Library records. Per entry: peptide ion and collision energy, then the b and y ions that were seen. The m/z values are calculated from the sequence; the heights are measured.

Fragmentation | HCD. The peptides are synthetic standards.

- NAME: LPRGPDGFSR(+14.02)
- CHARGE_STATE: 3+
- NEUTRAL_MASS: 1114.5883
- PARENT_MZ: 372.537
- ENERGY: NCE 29
m/z & I & assignment \\
189.135 & 6 & y1+ \\
276.167 & 9 & y2+ \\
423.235 & 3 & y3+ \\
453.233 & 7 & y8++ \\
480.257 & 22 & y4+ \\
501.759 & 100 & y9++ \\
595.283 & 4 & y5+ \\
692.336 & 2 & y6+ \\
693.368 & 2 & b7+ \\
749.358 & 10 & y7+ \\
END

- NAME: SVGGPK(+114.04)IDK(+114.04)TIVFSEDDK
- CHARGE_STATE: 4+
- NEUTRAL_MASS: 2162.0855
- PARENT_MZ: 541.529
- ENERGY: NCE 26
m/z & I & assignment \\
147.113 & 7 & y1+ \\
187.108 & 35 & b2+ \\
244.129 & 4 & b3+ \\
262.140 & 14 & y2+ \\
297.124 & 3 & y5++ \\
301.151 & 5 & b4+ \\
370.659 & 15 & y6++ \\
377.167 & 7 & y3+ \\
420.193 & 5 & y7++ \\
476.735 & 2 & y8++ \\
506.209 & 12 & y4+ \\
593.241 & 63 & y5+ \\
606.323 & 10 & b10++ \\
621.655 & 6 & y14+++ \\
640.341 & 10 & b6+ \\
648.328 & 12 & y10++ \\
659.669 & 21 & y16+++ \\
662.865 & 16 & b11++ \\
705.841 & 9 & y11++ \\
712.399 & 12 & b12++ \\
740.310 & 100 & y6+ \\
762.383 & 6 & y12++ \\
839.378 & 42 & y7+ \\
868.452 & 4 & b8+ \\
931.978 & 3 & y14++ \\
952.462 & 7 & y8+ \\
1053.510 & 6 & y9+ \\
END

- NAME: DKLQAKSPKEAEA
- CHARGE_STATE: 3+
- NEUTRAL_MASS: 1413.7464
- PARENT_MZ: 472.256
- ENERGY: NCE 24
m/z & I & assignment \\
219.098 & 4 & y2+ \\
244.129 & 14 & b2+ \\
322.666 & 11 & y6++ \\
342.706 & 7 & b6++ \\
357.213 & 4 & b3+ \\
366.182 & 14 & y7++ \\
386.222 & 23 & b7++ \\
430.230 & 3 & y8++ \\
485.272 & 8 & b4+ \\
498.795 & 6 & b9++ \\
529.777 & 10 & y10++ \\
556.309 & 13 & b5+ \\
563.317 & 12 & b10++ \\
586.320 & 89 & y11++ \\
598.835 & 30 & b11++ \\
644.325 & 27 & y6+ \\
650.367 & 3 & y12++ \\
663.357 & 100 & b12++ \\
684.404 & 10 & b6+ \\
731.357 & 21 & y7+ \\
771.436 & 4 & b7+ \\
END

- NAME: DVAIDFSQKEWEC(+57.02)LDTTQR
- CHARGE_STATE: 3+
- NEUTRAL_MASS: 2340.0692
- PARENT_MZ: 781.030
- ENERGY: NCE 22
m/z & I & assignment \\
175.119 & 3 & y1+ \\
215.103 & 34 & b2+ \\
286.140 & 59 & b3+ \\
303.178 & 3 & y2+ \\
399.224 & 14 & b4+ \\
404.225 & 5 & y3+ \\
447.211 & 8 & y7++ \\
505.273 & 13 & y4+ \\
511.732 & 3 & y8++ \\
514.251 & 6 & b5+ \\
567.277 & 2 & b10++ \\
604.772 & 5 & y9++ \\
620.300 & 29 & y5+ \\
660.317 & 4 & b11++ \\
661.319 & 5 & b6+ \\
724.838 & 6 & b12++ \\
733.384 & 18 & y6+ \\
748.351 & 2 & b7+ \\
797.370 & 6 & y12++ \\
804.854 & 4 & b13++ \\
840.886 & 23 & y13++ \\
861.396 & 1 & b14++ \\
876.410 & 2 & b8+ \\
893.415 & 24 & y7+ \\
914.420 & 29 & y14++ \\
969.433 & 1 & b16++ \\
971.934 & 100 & y15++ \\
1019.957 & 4 & b17++ \\
1022.457 & 13 & y8+ \\
1028.476 & 37 & y16++ \\
1063.994 & 51 & y17++ \\
1133.547 & 12 & b10+ \\
1208.536 & 4 & y9+ \\
1319.627 & 4 & b11+ \\
1337.579 & 2 & y10+ \\
1448.669 & 4 & b12+ \\
END